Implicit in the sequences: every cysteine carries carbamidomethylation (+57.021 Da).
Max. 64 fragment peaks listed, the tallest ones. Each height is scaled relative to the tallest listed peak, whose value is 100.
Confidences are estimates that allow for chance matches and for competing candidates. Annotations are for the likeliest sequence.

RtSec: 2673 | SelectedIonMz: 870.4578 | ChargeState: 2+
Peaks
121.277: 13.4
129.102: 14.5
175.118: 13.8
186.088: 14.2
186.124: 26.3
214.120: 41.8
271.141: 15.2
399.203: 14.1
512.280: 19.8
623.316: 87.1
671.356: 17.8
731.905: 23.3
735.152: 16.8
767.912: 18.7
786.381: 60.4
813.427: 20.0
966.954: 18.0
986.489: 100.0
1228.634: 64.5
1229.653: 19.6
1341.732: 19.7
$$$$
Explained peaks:
175.118 y1 +R
623.316 y5
786.381 y6 +Y
986.489 y8 +TV
1228.634 y9 +K[GG]
1341.732 y10 +I
671.356 y10²⁺
813.427 y13²⁺ +VGQ
214.120 b2 +NV
271.141 b3 +G
399.203 b4 +Q
512.280 b5 +I
186.124 a2
186.088 internal GQ
Candidate: NVGQIK[GG]TVYPTSYR (very strong, 99%)
Modified residues: a diglycine remnant of ubiquitin on K6
Theoretical neutral mass: 1738.9002 Da
Share of listed intensity explained: 81%
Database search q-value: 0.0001
Protein match: DNA replication factor Cdt1 (Cdt1, Q8R4E9)
Location: 248-261
Taxon: Mus musculus
Observed mass: 1738.901 Da

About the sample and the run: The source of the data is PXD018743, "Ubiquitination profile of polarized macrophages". Species: Mus musculus. Conditions of this sample: material: macrophages; treatment: vehicle (PBS); extract: K-ε-GG ubiquitin remnant peptide enrichment. Enzyme: trypsin. Peptides were fragmented with HCD and the spectra were recorded on Q Exactive.